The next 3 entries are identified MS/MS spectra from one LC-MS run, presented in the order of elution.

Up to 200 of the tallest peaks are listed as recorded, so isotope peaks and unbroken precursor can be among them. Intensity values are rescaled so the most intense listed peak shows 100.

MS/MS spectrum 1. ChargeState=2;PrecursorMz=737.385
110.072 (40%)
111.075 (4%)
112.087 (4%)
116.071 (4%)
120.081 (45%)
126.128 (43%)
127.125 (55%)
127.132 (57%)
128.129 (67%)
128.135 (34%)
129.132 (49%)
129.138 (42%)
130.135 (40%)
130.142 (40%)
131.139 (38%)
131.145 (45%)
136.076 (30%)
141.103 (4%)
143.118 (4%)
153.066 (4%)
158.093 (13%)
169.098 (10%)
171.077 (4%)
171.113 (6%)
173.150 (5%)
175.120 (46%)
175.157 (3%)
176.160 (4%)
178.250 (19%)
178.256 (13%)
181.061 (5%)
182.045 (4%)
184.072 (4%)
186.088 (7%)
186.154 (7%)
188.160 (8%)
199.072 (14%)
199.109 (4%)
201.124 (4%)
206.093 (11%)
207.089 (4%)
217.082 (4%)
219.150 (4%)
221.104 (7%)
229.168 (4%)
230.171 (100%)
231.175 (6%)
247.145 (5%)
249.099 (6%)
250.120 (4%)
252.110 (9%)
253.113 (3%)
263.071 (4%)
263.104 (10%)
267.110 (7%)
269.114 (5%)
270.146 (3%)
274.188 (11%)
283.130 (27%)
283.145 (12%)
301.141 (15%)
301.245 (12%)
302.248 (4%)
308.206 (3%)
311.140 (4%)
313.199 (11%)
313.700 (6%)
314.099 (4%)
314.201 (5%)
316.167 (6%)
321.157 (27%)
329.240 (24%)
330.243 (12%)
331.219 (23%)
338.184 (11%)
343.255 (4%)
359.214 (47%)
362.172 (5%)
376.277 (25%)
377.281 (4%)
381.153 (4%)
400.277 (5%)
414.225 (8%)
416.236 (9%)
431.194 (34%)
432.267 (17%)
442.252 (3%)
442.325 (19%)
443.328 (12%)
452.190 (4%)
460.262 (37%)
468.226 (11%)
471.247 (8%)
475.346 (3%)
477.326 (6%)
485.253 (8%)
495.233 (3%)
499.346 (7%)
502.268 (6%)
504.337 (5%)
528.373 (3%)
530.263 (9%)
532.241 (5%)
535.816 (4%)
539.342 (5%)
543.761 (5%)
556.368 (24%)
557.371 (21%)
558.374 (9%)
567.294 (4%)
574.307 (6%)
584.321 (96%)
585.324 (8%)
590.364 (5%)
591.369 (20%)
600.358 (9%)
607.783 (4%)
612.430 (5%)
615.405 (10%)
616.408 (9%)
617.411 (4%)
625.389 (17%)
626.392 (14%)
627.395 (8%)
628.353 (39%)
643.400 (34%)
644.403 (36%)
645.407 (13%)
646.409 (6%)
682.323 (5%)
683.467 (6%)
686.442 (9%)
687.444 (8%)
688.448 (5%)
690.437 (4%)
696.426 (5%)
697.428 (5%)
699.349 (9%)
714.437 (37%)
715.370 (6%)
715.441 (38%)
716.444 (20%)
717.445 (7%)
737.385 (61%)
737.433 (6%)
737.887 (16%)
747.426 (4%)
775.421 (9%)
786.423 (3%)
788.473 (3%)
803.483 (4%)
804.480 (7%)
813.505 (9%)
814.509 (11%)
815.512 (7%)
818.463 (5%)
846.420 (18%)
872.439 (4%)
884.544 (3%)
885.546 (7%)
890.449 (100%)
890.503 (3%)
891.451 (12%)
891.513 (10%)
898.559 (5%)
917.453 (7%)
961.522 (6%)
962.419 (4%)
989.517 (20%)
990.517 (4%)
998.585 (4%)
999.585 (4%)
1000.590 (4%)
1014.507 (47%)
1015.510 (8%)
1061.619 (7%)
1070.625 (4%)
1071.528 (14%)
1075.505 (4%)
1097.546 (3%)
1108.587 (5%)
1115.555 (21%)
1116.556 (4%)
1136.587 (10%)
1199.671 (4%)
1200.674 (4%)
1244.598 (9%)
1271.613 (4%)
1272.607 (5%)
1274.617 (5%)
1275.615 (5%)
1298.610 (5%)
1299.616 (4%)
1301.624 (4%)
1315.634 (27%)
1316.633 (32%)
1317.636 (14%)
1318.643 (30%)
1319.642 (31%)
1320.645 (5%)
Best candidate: (tmt)-ETPAFDVFYR
Chance of being right: 99%
Modifications: a TMT 6/10/11-plex tag on the N-terminus
Calculated mass: 1472.7503 Da
Protein match: DEAD/DEAH box helicase domain protein (Dhaf_0631, B8FV51)
Taxon: Desulfitobacterium hafniense
Observed mass: 1472.755 Da
Matched peaks: 890.449: b6, 230.171: cleaved tag, 584.321: y4, 128.129: tag reporter, 737.385: p²⁺, 127.132: tag reporter, 127.125: tag reporter, 129.132: tag reporter, 359.214: b1, 1014.507: y8, 175.120: y1, 120.081: Imm-F, 131.145: tag reporter, 126.128: tag reporter, 129.138: tag reporter, 130.142: tag reporter, 130.135: tag reporter, 628.353: b4, 131.139: tag reporter, 460.262: b2, 431.194: PAFD internal, 128.135: tag reporter, 136.076: Imm-Y, 321.157: y2-NH3, 331.219: a1, 1115.555: y9, 989.517: b7, 846.420: y6, 432.267: a2, 737.887: p²⁺+i, 158.093: y1-NH3, 891.451: b6+i, 338.184: y2, 468.226: y3-NH3, 1136.587: b8, 530.263: PAFDV internal, 775.421: b5, 600.358: a4, 699.349: y5, 485.253: y3, 1015.510: y8+i, 585.324: y4+i, 917.453: y7, 961.522: a7, 316.167: PAF internal, 231.175: cleaved tag+i, 362.172: FDV internal, 682.323: y5-NH3, 1108.587: a8, 990.517: b7+i, 1116.556: y9+i, 747.426: a5, 567.294: y4-NH3, 112.087: Imm-R-NH3, 872.439: b6-H2O, 270.146: TPA internal, 1097.546: y9-H2O, 442.252: b2-H2O

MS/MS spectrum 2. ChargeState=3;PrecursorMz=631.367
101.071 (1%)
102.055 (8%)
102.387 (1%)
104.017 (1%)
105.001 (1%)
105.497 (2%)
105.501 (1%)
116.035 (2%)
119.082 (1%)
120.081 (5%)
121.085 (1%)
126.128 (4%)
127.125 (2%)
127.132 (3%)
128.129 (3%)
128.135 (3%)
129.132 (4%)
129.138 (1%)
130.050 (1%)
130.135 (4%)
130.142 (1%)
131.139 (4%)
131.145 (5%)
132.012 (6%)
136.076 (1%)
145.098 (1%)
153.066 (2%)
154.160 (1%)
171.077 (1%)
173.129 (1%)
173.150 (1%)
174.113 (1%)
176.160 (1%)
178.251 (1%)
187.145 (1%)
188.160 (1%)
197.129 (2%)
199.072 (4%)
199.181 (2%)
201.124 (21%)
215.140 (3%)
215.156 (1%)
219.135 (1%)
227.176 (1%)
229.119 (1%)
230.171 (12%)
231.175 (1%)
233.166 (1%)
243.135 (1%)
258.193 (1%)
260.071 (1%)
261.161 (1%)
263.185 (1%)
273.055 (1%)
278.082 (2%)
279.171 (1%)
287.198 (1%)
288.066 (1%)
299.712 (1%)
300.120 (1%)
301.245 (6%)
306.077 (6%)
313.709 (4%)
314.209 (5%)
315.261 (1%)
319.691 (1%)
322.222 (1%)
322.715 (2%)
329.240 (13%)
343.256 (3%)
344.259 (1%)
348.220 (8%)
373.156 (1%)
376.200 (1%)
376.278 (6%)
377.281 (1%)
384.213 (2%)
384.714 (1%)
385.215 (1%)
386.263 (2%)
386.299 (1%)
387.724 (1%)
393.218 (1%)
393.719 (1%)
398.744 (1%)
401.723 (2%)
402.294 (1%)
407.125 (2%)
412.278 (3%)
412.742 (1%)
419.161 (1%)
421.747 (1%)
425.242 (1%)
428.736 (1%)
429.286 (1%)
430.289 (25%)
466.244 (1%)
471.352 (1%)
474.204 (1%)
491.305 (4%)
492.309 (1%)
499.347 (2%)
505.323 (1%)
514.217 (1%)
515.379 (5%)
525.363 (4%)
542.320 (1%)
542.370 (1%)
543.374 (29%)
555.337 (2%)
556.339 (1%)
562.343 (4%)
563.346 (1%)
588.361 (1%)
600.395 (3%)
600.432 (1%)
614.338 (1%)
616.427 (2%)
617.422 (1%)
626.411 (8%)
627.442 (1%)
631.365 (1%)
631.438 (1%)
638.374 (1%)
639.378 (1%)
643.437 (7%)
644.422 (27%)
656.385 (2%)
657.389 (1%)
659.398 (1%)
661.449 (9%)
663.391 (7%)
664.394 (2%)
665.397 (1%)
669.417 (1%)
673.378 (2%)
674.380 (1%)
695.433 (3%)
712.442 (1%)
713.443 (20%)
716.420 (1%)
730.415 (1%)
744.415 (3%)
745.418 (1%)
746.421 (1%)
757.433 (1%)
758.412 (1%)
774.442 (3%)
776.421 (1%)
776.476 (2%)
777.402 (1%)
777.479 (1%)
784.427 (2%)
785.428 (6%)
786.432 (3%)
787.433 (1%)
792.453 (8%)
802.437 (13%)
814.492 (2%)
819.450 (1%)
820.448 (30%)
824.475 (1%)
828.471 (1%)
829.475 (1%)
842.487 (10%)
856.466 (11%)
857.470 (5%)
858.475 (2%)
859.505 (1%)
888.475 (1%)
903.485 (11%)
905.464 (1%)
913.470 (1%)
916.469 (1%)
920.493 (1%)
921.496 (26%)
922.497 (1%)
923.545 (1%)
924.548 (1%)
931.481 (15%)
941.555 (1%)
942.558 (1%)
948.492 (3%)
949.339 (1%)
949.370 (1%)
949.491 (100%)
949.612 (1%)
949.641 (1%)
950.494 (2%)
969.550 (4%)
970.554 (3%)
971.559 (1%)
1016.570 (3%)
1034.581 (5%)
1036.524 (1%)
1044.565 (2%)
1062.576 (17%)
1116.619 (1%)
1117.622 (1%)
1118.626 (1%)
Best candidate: (tmt)-IPDTEAIFITADK(tmt)
Chance of being right: 90%
Modifications: a TMT 6/10/11-plex tag on the N-terminus and a TMT 6/10/11-plex tag on K13
Calculated mass: 1891.0708 Da
Protein match: FAD:protein FMN transferase (Dhaf_1504, B8FP31)
Taxon: Desulfitobacterium hafniense
Observed mass: 1891.079 Da
Matched peaks: 230.171: cleaved tag, 856.466: b6, 102.055: Imm-E, 663.391: y4, 376.278: y1, 785.428: b5, 857.470: b6+i, 131.145: tag reporter, 120.081: Imm-F, 129.132: tag reporter, 491.305: y2, 131.139: tag reporter, 969.550: b7, 562.343: y3, 130.135: tag reporter, 126.128: tag reporter, 343.256: b1, 128.129: tag reporter, 127.132: tag reporter, 970.554: b7+i, 786.432: b5+i, 128.135: tag reporter, 664.394: y4+i, 127.125: tag reporter, 776.476: y5, 555.337: b3, 858.475: b6+2i, 656.385: b4, 315.261: a1, 563.346: y3+i, 130.142: tag reporter, 828.471: a6, 129.138: tag reporter, 923.545: y6, 971.559: b7+2i, 638.374: b4-H2O, 377.281: y1+i, 1116.619: b8, 492.309: y2+i, 631.365: p³⁺, 1117.622: b8+i, 787.433: b5+2i, 777.479: y5+i, 924.548: y6+i, 941.555: a7, 657.389: b4+i, 829.475: a6+i, 665.397: y4+2i, 1118.626: b8+2i, 556.339: b3+i, 757.433: a5, 344.259: b1+i, 231.175: cleaved tag+i, 121.085: Imm-F+i, 639.378: b4-H2O+i, 942.558: a7+i

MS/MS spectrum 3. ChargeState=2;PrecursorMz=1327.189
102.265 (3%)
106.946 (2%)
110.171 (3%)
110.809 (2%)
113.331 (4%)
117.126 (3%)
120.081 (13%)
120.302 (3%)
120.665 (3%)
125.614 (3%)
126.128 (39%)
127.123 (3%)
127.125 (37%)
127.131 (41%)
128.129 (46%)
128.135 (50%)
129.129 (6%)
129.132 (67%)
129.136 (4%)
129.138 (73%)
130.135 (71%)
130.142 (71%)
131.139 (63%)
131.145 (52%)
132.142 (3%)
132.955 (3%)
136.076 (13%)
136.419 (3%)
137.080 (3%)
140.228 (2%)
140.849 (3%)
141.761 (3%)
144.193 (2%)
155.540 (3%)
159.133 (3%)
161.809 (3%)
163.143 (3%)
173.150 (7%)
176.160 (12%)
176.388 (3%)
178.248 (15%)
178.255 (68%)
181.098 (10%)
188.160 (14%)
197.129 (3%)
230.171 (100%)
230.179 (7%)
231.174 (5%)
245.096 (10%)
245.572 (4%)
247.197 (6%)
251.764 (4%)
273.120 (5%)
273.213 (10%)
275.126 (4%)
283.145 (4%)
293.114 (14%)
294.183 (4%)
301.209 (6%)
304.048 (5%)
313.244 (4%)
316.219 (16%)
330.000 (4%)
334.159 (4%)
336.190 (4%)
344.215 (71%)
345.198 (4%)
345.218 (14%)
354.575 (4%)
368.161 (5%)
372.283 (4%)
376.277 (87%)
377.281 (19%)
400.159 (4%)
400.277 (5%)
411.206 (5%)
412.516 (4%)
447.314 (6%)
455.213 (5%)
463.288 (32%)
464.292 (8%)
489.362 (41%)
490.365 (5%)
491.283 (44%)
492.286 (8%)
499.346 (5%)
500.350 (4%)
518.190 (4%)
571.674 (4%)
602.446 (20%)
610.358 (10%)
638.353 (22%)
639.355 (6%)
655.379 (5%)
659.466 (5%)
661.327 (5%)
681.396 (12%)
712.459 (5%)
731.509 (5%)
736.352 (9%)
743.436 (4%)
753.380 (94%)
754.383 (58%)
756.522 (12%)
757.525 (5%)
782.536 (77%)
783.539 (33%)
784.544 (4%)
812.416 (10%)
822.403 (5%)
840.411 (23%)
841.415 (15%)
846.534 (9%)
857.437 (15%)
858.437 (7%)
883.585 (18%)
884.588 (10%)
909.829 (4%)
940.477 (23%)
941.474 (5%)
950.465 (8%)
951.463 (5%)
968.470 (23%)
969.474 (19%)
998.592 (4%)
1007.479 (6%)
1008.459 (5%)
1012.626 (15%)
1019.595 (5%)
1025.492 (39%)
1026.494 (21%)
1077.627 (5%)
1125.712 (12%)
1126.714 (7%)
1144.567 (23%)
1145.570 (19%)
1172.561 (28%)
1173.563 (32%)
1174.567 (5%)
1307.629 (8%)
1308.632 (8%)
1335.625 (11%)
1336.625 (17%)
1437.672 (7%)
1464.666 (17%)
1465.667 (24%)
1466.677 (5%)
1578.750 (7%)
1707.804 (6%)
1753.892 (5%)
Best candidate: (tmt)-NFFDSQGFYEIETPM(ox)LIK(tmt)
Chance of being right: 99%
Modifications: a TMT 6/10/11-plex tag on the N-terminus, oxidation on M15 and a TMT 6/10/11-plex tag on K18
Calculated mass: 2652.3551 Da
Protein match: Aspartate--tRNA(Asp/Asn) ligase (aspS, B8FQR6)
Taxon: Desulfitobacterium hafniense
Observed mass: 2652.363 Da
Matched peaks: 230.171: cleaved tag, 753.380: b4, 376.277: y1, 782.536: y5-CH4SO, 129.138: tag reporter, 130.142: tag reporter, 344.215: b1, 130.135: tag reporter, 129.132: tag reporter, 131.139: tag reporter, 754.383: b4+i, 131.145: tag reporter, 128.135: tag reporter, 128.129: tag reporter, 491.283: b2, 489.362: y2, 127.131: tag reporter, 126.128: tag reporter, 1025.492: b7, 127.125: tag reporter, 783.539: y5-CH4SO+i, 463.288: a2, 1173.563: b8+i, 1172.561: b8, 1465.667: b10+i, 968.470: b6, 940.477: a6, 1144.567: a8, 840.411: b5, 638.353: b3, 1026.494: b7+i, 602.446: y3, 377.281: y1+i, 969.474: b6+i, 1145.570: a8+i, 883.585: y6-CH4SO, 1464.666: b10, 1336.625: b9+i, 316.219: a1, 1012.626: y7-CH4SO, 841.415: b5+i, 293.114: YE internal, 345.218: b1+i, 136.076: Imm-Y, 120.081: Imm-F, 1125.712: y8-CH4SO, 1335.625: b9, 610.358: a3, 812.416: a5, 884.588: y6-CH4SO+i, 245.096: PM(ox) internal, 736.352: b4-NH3, 846.534: y5, 464.292: a2+i, 1307.629: a9, 492.286: b2+i, 1308.632: a9+i, 950.465: b6-H2O, 1126.714: y8-CH4SO+i, 1007.479: b7-H2O, 639.355: b3+i, 129.129: tag reporter, 1174.567: b8+2i, 490.365: y2+i, 273.120: SQG internal, 368.161: GFY internal, 822.403: b5-H2O, 231.174: cleaved tag+i, 1466.677: b10+2i, 1008.459: b7-NH3, 951.463: b6-H2O+i, 941.474: a6+i, 784.544: y5-CH4SO+2i, 129.136: tag reporter, 127.123: tag reporter, 132.142: tag reporter+i, 137.080: Imm-Y+i

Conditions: Species: Desulfitobacterium hafniense DCB-2. The sample: strain: DCB-2; material: cells; extract: OFF-Gel peptide fraction; fraction: 01. Protein cleavage by trypsin. Instrument used: Orbitrap Fusion Lumos. Fragmentation used: HCD.